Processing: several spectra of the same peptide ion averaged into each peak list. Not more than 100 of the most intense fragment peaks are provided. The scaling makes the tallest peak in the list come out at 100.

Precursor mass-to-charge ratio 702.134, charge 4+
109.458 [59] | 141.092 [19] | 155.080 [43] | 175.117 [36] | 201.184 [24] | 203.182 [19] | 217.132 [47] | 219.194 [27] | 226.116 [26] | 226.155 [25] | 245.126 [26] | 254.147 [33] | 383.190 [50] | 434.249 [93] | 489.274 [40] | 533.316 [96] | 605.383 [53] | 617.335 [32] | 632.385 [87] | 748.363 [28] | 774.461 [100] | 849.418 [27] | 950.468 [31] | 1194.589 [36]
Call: (+304.21)-EVVAAPGVELGSVVPFTTMQGAVSR
Posterior probability: 0.90
Chemical formula: C117[13C]7H205N32[15N]O38S | Order taken from the database: P6-V14, P15-F16, G21-S24
Annotation:
| m/z | ion |
|---|---|
| 155.08 | internal PG |
| 175.12 | y1 |
| 226.12 | internal APG |
| 245.13 | y2-NH3 |
| 254.15 | internal PGV |
| 383.19 | internal PGVE |
| 434.25 | b1 |
| 489.27 | y5 |
| 533.32 | b2 |
| 617.34 | y6 |
| 632.39 | b3 |
| 748.36 | y7 |
| 774.46 | b5 |
| 849.42 | y8 |
| 950.47 | y9 |
| 1194.59 | y11 |

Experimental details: Species: Arabidopsis thaliana. Fragmentation was done with HCD.